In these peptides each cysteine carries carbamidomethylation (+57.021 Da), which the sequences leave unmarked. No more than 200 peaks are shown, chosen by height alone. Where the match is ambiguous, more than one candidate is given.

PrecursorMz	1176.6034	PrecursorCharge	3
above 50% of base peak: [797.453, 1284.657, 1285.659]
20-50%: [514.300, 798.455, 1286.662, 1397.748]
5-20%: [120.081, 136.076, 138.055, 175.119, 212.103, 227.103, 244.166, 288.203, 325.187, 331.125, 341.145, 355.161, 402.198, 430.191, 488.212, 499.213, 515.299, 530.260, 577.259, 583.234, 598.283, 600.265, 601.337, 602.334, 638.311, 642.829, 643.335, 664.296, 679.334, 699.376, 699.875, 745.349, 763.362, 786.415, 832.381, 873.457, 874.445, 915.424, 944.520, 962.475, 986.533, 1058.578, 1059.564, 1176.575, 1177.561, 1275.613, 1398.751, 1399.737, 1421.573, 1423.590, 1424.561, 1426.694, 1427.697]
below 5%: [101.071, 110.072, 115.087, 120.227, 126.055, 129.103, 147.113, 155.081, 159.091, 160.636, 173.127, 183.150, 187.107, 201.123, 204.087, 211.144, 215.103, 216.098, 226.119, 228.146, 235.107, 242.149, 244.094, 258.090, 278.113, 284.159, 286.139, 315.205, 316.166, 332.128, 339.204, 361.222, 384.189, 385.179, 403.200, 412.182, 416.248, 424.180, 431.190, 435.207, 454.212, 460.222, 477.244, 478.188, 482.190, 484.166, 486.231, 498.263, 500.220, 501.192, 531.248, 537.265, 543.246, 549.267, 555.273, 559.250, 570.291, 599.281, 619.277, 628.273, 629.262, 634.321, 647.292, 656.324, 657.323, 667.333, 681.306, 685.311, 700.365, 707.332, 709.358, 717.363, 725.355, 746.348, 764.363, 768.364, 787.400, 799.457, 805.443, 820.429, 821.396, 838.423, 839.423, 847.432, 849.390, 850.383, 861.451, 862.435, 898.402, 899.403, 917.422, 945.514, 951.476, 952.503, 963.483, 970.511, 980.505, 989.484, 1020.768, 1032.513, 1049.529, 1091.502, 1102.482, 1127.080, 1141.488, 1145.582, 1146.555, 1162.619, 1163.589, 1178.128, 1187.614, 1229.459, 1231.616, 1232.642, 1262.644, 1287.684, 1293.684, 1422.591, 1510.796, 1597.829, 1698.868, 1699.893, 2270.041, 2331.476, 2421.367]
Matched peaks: 175.119 y(1); 288.203 y(2); 514.300 y(4); 601.337 y(5); 797.453 y(7); 944.520 y(8); 1058.578 y(9); 1187.614 y(10); 1284.657 y(11); 642.829 y(11)²⁺; 1397.748 y(12); 699.376 y(12)²⁺; 1597.829 y(14); 1127.080 y(20)²⁺; 216.098 b(2); 331.125 b(3); 430.191 b(4); 577.259 b(5); 664.296 b(6); 763.362 b(7); 1275.613 b(12); 634.321 y(11)-NH3²⁺; 412.182 b(4)-H2O; 559.250 b(5)-H2O; 745.349 b(7)-H2O; 832.381 b(8)-H2O; 402.198 a(4); 549.267 a(5); 173.127 SL-CO internal; 183.150 LP-CO internal; 187.107 SV internal; 201.123 SL internal; 211.144 LP internal; 212.103 PN internal; 215.103 DV internal; 226.119 PQ internal; 227.103 PE internal; 235.107 FS internal; 244.094 QD internal; 284.159 PVS internal; 286.139 STP internal; 325.187 PNL internal; 339.204 LPQ internal; 341.145 PEN internal; 355.161 PQE internal; 488.212 PENF internal; 656.324 PQESLT internal; 101.071 immonium Q; 120.081 immonium F; 332.128 b(3) M+1; 403.200 a(4) M+1; 431.190 b(4) M+1; 515.299 y(4) M+1; 643.335 y(11)²⁺ M+1; 657.323 PQESLT internal M+1; 699.875 y(12)²⁺ M+1; 746.348 b(7)-H2O M+1; 764.363 b(7) M+1; 798.455 y(7) M+1; 799.457 y(7) M+2; 1285.659 y(11) M+1; 1286.662 y(11) M+2; 1398.751 y(12) M+1
Likeliest peptide: SQDVFSVSTPNLPQESLTSILPENFPVSPELR [confident]
Elemental formula: C157H247N39O53 | Monoisotopic mass: 3526.7831 Da | Precursor mass error: +1.5 ppm | Explained intensity: 60% | Precursor neutral mass: 3526.788 Da | Order not shown by the fragments: S1-Q2, S8-L12, P13-T18, S19-I20, P26-V27, P29-E30

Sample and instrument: In terms of species, the sample is from Homo sapiens. Sample details: material: ejaculated spermatozoa. The digesting enzyme was trypsin. Fragmented using HCD.